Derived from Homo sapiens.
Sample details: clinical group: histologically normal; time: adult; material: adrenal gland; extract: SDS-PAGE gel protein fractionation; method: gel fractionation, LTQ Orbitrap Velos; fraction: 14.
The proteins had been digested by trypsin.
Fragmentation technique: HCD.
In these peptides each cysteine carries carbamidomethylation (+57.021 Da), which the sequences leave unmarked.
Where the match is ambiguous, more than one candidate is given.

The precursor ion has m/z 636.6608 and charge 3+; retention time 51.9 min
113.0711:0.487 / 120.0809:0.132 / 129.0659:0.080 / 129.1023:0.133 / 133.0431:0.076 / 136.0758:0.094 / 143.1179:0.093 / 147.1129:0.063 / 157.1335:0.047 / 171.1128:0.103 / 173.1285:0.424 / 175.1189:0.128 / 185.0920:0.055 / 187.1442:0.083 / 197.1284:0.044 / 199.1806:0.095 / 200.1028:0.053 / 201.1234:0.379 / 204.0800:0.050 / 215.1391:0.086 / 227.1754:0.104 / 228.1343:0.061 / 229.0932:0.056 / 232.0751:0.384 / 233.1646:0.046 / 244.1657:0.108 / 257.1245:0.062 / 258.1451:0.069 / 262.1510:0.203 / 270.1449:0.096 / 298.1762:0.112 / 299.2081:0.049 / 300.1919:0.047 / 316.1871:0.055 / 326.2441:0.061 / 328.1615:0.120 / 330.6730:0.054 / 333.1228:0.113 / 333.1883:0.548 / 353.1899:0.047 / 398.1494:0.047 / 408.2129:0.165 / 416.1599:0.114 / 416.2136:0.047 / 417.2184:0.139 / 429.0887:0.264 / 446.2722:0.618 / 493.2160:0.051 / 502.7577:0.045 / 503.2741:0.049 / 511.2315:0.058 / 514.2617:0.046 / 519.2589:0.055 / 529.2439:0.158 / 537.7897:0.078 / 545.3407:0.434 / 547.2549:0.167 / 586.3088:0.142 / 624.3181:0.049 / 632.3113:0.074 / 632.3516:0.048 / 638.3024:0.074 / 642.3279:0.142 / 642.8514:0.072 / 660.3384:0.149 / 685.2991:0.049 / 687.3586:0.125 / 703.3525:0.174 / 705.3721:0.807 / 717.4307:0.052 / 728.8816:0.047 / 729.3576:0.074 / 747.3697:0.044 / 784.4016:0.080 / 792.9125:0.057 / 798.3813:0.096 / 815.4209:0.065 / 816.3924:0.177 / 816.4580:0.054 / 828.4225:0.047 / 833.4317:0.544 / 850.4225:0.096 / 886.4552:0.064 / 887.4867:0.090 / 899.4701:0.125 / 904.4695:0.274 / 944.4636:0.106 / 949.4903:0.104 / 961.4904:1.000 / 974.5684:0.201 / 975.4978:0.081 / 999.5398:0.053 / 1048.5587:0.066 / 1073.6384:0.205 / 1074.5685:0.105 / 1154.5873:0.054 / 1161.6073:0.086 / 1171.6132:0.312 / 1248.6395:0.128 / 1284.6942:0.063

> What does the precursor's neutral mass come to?
1906.961 Da, the result of (m/z minus 1.00728) times 3.

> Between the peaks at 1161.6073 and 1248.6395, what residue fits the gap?
The difference is 87.0322, which corresponds to serine (S), residue mass 87.0320.

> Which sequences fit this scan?
1. (carb)-GMTTLLSSLGAQCVIASR [confident]

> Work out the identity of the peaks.
y(9) 961.4904; y(6) 705.3721; y(4) 446.2722; y(3) 333.1883; y(7) 833.4317; y(5) 545.3407; internal LS-CO 173.1285; b(2) 232.0751; internal LS 201.1234; y(8) 904.4695; y(2) 262.1510; b(8)-H2O 816.3924; b(5) 547.2549; y(7)-H2O 2+ 408.2129; b(5)-H2O 529.2439; b(6) 660.3384; b(6)-H2O 642.3279; y(7) 2+ 417.2184; y(12) 1248.6395; y(1) 175.1189; y(6)-H2O 687.3586; b(4)-H2O 416.1599; b(3) 333.1228; internal TTL-H2O 298.1762; y(9)-NH3 944.4636; y(10) 1074.5685; internal LL 227.1754; internal LG 171.1128; internal LL-CO 199.1806; internal LG-CO 143.1179; internal TL 215.1391; y(11) 1161.6073; internal TL-CO 187.1442; internal GA 129.0659; y(10) 2+ 537.7897; imm(C(cam)) 133.0431; b(7)-H2O 729.3576; internal SLG 258.1451; y(7)-H2O 815.4209; y(8)-H2O 886.4552; internal GAQ 257.1245; internal TTL 316.1871; a(5) 519.2589; internal AQ 200.1028; a(2) 204.0800; y(6) 2+ 353.1899; b(7) 747.3697; internal TL-H2O 197.1284